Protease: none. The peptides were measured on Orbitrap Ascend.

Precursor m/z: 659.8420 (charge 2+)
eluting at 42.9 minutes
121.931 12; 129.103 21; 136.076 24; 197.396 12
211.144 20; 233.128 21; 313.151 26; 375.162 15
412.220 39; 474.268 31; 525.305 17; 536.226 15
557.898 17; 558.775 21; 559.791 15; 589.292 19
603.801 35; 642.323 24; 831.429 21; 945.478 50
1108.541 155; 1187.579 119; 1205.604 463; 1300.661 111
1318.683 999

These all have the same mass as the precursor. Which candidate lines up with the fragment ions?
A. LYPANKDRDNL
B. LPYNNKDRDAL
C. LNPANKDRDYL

Option B.

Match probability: 99%
Explained peaks: 136.076 (immonium Y); 211.144 (b2); 474.268 (y4); 558.775 (b9 2+); 589.292 (y5); 831.429 (y7); 945.478 (y8); 1108.541 (y9); 1187.579 (b10); 1205.604 (y10); 1318.683 (parent)